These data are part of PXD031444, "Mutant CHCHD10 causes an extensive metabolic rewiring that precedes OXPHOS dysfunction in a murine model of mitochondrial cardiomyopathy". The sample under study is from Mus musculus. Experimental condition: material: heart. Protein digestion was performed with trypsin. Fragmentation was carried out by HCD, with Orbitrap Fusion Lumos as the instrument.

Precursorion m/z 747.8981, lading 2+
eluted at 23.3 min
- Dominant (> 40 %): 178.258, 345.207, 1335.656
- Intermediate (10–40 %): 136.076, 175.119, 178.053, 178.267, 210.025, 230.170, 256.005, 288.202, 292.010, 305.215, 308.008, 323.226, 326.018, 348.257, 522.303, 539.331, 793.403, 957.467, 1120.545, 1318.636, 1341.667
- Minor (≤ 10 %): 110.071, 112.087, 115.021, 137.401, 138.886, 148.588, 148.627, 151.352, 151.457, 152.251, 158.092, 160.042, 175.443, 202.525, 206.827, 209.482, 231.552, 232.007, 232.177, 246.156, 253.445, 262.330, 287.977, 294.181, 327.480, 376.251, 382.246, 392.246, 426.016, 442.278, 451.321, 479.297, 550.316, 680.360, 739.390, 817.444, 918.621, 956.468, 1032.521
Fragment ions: {"175.119": "y1", "793.403": "b5", "522.303": "y5-NH3", "539.331": "y5", "305.215": "cleaved tag", "136.076": "imm(Y)", "348.257": "a1", "246.156": "y2", "376.251": "b1", "442.278": "y4", "956.468": "b6", "294.181": "int. PPV", "739.390": "precursor-NH3++", "550.316": "b3", "1032.521": "y9", "158.092": "y1-NH3", "112.087": "imm(R-NH3)"}
First choice: (+304.21)-ASSENYPPVAR (0.99)
Modified residues: a TMTpro tag on the N-terminus; Chemical formula: C59[13C]7H104N16[15N]2O21; Theoretical neutral mass: 1493.7799 Da; Precursor error: +1.2 ppm; Share of listed intensity explained: 24%; Cleavages seen: 8 of 10; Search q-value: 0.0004; From protein: Sorbin and SH3 domain containing 1 (Sorbs1, A0A668KLG2); Organism: Mus musculus